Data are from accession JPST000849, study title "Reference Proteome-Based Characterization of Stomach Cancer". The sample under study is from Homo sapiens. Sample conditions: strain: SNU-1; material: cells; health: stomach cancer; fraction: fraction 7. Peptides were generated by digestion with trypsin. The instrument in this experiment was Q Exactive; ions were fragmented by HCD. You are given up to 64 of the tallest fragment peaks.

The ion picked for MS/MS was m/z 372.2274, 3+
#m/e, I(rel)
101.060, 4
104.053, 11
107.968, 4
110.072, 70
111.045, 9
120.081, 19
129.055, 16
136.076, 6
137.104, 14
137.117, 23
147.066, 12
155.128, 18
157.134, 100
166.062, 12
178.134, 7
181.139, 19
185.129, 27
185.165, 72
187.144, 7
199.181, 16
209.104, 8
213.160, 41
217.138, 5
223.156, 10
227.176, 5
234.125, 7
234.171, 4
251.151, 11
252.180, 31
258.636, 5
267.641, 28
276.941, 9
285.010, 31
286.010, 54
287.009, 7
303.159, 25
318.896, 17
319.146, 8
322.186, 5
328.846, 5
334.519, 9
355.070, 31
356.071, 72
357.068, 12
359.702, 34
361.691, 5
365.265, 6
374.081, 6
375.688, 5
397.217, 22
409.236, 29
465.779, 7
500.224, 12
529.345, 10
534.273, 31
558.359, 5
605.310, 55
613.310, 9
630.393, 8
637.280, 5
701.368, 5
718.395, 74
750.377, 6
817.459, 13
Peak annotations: y1 = 181.139 | y3 = 397.217 | y4 = 534.273 | y4^2+ = 267.641 | y5 = 605.310 | y5^2+ = 303.159 | y6 = 718.395 | y6^2+ = 359.702 | y7 = 817.459 | y7^2+ = 409.236 | y8^2+ = 465.779 | b2 = 185.129 | y4-18^2+ = 258.636 | y6-17 = 701.368 | a2 = 157.134 | int IV-28 = 185.165 | int LI-28 = 199.181 | int AH = 209.104 | int IV = 213.160 | int LI = 227.176 | int LAH = 322.186 | imm H = 110.072
What it could be:
* ALIVLAHSER[Label:13C(6)], firm
Modifications: a heavy SILAC label on R10
Chemical formula: C43[13C]6H85N15O14
Calculated mass: 1113.6602 Da
Precursor error: +0.2 ppm
Bonds covered: 7 of 9
From protein: NAD(P)H dehydrogenase [quinone] 1 (NQO1, P15559)
Observed mass: 1113.660 Da
Residues the ladder does not order: A1-L2, S8-E9